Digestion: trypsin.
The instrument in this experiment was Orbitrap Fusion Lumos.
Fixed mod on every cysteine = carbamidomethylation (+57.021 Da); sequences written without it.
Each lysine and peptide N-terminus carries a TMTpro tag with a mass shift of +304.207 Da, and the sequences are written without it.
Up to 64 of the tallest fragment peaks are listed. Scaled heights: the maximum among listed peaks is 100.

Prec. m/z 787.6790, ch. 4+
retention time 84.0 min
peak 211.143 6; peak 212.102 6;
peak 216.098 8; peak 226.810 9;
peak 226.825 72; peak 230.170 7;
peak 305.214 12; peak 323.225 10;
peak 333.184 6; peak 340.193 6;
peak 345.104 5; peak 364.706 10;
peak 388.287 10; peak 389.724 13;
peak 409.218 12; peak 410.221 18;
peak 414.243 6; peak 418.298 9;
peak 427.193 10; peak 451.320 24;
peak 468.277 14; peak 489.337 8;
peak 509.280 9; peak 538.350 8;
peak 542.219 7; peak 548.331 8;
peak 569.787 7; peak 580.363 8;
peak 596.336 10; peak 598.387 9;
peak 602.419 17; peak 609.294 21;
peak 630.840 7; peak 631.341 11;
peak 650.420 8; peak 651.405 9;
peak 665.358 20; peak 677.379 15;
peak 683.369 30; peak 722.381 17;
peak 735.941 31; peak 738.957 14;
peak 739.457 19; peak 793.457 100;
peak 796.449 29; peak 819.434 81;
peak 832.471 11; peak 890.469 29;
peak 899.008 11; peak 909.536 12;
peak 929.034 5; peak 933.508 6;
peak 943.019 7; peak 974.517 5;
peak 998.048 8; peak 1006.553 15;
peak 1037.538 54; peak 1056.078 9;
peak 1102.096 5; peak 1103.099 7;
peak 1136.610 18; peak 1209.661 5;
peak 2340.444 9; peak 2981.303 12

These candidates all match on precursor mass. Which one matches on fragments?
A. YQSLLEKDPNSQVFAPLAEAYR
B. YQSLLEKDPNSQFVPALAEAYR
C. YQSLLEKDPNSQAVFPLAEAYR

It's A: YQSLLEKDPNSQVFAPLAEAYR.

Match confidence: confident, 99%
Fragment annotation:
mz,ion
211.143,internal PL
212.102,internal PN
216.098,internal QS
305.214,cleaved tag
409.218,y3
410.221,y7^2
427.193,internal PNSQ
468.277,b1
548.331,internal KD
596.336,b2
609.294,y5
665.358,b3-H2O
677.379,internal EKD
683.369,b3
722.381,y6
735.941,b7^2
793.457,b8^2
796.449,b4
819.434,y7
890.469,y8
899.008,b10^2
909.536,b5
933.508,b11-H2O^2
998.048,b12-NH3^2
1006.553,b12^2
1037.538,y9
1056.078,b13^2
1136.610,y10